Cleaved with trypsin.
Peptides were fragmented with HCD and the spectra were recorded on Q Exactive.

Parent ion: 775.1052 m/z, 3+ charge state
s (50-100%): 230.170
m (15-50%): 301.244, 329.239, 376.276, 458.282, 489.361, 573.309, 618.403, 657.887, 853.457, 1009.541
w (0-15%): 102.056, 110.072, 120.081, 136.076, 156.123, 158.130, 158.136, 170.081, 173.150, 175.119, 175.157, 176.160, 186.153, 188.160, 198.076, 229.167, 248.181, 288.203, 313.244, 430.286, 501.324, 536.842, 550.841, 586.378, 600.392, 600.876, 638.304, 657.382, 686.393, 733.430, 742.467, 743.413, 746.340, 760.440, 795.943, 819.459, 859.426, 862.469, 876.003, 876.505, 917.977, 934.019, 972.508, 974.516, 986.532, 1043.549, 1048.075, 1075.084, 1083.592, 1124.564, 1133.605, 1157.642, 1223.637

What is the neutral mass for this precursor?
2322.294 Da, the result of (m/z minus 1.00728) times 3.

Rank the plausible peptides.
(+229.16)-VEDLGK(+229.16)VDFEDEIK(+229.16), probability 99%

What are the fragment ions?
230.170 = tag ion; 573.309 = b3+; 657.887 = b8++; 376.276 = y1+; 618.403 = y3+; 489.361 = y2+; 1009.541 = y6+; 458.282 = b2+; 853.457 = b11++; 301.244 = a1+; 329.239 = b1+; 876.505 = y11++ isotope; 876.003 = y11++; 550.841 = b6++; 733.430 = y4+; 917.977 = b12++; 600.392 = y3-H2O+; 120.081 = Imm-F; 686.393 = b4+; 430.286 = a2+; 1124.564 = y7+; 1223.637 = y8+; 862.469 = y5+; 974.516 = b13++; 743.413 = b5+; 819.459 = y10++; 102.056 = Imm-E; 795.943 = b10++

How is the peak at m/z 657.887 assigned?
The m/z 657.887 peak is b8++, meaning the first 8 residues (VEDLGKVD), charge 2+.